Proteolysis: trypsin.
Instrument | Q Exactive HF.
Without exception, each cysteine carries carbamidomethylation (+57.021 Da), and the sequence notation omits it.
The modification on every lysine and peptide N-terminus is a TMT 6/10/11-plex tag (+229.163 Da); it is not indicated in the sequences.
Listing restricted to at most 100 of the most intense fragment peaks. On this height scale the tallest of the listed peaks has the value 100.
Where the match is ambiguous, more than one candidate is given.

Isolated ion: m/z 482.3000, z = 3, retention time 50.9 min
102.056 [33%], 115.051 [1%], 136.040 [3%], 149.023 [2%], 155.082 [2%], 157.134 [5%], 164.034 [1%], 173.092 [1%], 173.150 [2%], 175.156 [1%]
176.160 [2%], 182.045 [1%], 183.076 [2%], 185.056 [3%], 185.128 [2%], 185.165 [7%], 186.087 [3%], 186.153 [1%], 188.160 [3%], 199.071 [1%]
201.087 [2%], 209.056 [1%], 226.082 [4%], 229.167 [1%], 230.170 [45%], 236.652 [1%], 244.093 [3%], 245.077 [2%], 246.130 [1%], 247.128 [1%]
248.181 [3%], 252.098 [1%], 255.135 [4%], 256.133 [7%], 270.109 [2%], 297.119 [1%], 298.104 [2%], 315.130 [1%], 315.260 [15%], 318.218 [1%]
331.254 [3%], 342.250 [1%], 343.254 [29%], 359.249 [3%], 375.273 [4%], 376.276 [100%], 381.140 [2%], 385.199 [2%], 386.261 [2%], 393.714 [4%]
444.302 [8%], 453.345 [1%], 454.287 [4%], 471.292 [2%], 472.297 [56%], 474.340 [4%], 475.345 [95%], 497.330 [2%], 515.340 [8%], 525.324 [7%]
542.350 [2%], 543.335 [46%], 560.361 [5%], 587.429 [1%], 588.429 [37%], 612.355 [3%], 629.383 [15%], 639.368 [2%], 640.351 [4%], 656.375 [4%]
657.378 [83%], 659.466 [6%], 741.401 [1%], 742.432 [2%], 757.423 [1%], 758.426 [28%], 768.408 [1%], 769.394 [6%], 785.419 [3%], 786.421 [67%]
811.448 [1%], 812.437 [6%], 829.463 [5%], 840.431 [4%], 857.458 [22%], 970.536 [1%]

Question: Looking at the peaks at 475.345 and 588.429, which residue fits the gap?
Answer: The match is leucine or isoleucine (L/I): gap 113.084, residue mass 113.084.

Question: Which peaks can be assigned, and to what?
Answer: y1 (376.276), y2 (475.345), y3 (588.429), y4 (659.466), b1 (343.254), b2 (472.297), b3 (543.335), b4 (657.378), b5 (786.421), b6 (857.458), b7 (970.536), y1-NH3 (359.249), b2-H2O (454.287), b3-H2O (525.324), b4-H2O (639.368), b4-NH3 (640.351), b5-H2O (768.408), b5-NH3 (769.394), b6-NH3 (840.431), a1 (315.260), a2 (444.302), a3 (515.340), a4 (629.383), a5 (758.426), a6 (829.463), AL-CO internal (157.134), EA-CO internal (173.092), EA-H2O internal (183.076), AL internal (185.128), AN internal (186.087), EA internal (201.087), NE-H2O internal (226.082), NE internal (244.093), EAN-H2O internal (297.119), EAN internal (315.130), imm. E (102.056), whole tag (230.170)

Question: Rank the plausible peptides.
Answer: IEANEALVK
Confidence: secure, 99%

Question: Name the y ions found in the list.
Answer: y1, y2, y3 and y4.

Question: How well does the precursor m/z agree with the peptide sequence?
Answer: +5.5 ppm, based on a calculated m/z of 482.2974.

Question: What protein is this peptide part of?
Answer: ATP synthase F(1) complex subunit delta, mitochondrial (Atp5f1d, Q9D3D9), residues 157 to 165.